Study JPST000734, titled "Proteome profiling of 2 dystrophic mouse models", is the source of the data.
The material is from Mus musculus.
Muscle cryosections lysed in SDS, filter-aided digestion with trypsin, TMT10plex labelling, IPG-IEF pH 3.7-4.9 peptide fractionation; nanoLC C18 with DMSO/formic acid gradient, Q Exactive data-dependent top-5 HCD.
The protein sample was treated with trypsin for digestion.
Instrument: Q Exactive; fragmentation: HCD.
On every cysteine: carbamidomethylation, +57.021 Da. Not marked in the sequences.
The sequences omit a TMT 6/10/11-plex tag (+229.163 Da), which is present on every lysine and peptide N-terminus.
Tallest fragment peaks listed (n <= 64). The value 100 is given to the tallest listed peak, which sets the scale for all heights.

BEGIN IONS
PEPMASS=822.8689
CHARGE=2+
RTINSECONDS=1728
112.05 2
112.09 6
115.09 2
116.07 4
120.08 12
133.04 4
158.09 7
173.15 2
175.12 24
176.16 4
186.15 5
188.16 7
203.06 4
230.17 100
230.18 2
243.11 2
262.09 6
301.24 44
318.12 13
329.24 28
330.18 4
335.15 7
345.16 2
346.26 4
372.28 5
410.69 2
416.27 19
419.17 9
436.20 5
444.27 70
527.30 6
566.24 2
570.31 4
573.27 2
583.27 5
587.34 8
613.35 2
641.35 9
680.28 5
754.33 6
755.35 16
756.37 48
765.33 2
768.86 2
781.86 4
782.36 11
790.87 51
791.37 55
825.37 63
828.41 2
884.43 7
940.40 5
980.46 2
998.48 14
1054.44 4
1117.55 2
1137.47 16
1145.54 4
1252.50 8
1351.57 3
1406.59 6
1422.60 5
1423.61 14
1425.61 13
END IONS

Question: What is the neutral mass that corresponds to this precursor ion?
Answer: The value is 1643.723 Da, the product of (m/z − 1.00728) and 2.

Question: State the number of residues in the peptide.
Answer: A total of 12 residues.

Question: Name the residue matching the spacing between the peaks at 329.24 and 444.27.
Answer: A gap of 115.03 fits aspartate (D), residue mass 115.03.

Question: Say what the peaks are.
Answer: imm R-NH3 112.09, imm F 120.08, imm C(cam) 133.04, y1-NH3 158.09, y1 175.12, tag ion 230.17, internal AGN 243.11, internal M[+15.9949]N 262.09, a1 301.24, y2-NH3 318.12, b1 329.24, y2 335.15, a2 416.27, y3-NH3 419.17, y3 436.20, b2 444.27, b3-CH4SO 527.30, y4-NH3 566.24, y4 583.27, b4-CH4SO 641.35, y5-NH3 680.28, y6 754.33, b5-CH4SO 756.37, p-CH4SO++ 790.87, p-CH4SO++ M+1 791.37, y7 825.37, b7-CH4SO 884.43, y8 940.40, b8-CH4SO 998.48, y9 1054.44, y10-CH4SO 1137.47, b9-CH4SO 1145.54, y11-CH4SO 1252.50

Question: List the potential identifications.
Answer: VDM[+15.9949]NDAGNFTCR (99%)